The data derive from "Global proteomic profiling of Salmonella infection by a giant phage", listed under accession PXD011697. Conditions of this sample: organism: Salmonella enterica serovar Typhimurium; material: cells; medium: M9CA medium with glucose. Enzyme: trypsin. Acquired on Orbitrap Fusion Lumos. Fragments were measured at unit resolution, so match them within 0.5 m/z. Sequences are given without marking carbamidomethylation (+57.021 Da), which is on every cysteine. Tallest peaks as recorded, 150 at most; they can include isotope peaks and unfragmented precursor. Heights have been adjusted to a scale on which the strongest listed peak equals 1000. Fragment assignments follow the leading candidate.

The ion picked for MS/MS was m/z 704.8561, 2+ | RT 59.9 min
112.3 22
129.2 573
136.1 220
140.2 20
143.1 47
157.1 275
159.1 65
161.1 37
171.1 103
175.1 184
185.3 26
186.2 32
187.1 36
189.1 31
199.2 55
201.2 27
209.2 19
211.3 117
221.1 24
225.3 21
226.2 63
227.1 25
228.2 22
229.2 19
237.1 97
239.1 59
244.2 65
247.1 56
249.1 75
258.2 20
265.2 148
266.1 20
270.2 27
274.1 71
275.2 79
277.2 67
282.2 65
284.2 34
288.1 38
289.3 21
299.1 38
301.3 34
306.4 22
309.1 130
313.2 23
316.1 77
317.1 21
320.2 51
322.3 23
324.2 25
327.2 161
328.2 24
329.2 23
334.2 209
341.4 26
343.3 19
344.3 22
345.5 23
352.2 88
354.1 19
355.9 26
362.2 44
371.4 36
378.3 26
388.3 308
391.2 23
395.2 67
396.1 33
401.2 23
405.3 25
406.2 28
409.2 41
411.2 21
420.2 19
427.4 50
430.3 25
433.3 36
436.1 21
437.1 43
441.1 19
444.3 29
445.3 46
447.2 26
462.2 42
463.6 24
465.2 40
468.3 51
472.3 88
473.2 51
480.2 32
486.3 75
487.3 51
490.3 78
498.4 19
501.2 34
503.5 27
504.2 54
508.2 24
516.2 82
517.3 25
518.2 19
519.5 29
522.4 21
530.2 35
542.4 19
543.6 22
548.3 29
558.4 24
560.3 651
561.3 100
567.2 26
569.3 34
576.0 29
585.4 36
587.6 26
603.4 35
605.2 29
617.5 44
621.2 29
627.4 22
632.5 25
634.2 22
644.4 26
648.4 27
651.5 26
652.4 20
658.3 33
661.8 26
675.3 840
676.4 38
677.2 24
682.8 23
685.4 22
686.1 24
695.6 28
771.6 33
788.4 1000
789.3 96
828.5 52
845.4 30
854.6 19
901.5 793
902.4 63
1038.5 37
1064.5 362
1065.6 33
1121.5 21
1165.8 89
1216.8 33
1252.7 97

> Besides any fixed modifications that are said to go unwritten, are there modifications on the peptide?
Modifications to report: none.

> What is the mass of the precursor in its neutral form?
It is 1407.698 Da, since (m/z − 1.00728) × 2 gives that value.

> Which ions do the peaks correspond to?
  175.1 y1
  274.1 y2
  388.3 y3
  560.3 y5
  675.3 y6
  788.4 y7
  901.5 y8
  1064.5 y9
  1165.8 y10
  1252.7 y11
  157.1 b2
  244.2 b3
  508.2 b5
  621.2 b6
  658.3 y6-17
  327.2 b4-18
  490.3 b5-18
  603.4 b6-18
  129.2 a2
  136.1 imm Y
  561.3 y5 13C
  789.3 y7 13C
  902.4 y8 13C
  1065.6 y9 13C

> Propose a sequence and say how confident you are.
GVSTYLLDGDNVR (prob. 99%)

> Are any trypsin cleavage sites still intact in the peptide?
No.

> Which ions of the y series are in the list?
y1, y2, y3, y5, y6, y7, y8, y9, y10 and y11.

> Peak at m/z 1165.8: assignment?
m/z 1165.8: y10, the last 10 residues (TYLLDGDNVR), charge 1+.